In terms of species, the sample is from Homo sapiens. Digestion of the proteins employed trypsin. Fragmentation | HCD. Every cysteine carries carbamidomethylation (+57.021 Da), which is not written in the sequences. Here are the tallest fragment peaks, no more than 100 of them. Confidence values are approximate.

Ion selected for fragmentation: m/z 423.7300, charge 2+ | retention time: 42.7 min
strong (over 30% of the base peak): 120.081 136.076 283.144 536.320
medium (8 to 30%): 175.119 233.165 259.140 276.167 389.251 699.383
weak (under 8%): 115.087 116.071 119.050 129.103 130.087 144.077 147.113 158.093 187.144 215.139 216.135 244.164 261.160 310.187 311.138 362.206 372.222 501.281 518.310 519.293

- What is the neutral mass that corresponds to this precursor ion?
  845.445 Da, the result of (m/z minus 1.00728) times 2.

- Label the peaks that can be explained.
  536.320  y_4
120.081  imm. F
136.076  imm. Y
283.144  a_2
175.119  y_1
699.383  y_5
389.251  y_3
259.140  y_2-NH3
276.167  y_2
233.165  internal FL-CO
519.293  y_4-NH3
311.138  b_2
158.093  y_1-NH3
372.222  y_3-NH3
261.160  internal FL
215.139  internal LT
518.310  y_4-H2O
362.206  internal FLT
187.144  internal LT-CO

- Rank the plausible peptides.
  FYFLTR
Match probability: 0.99

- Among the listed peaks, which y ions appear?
  y1, y2, y3, y4 and y5.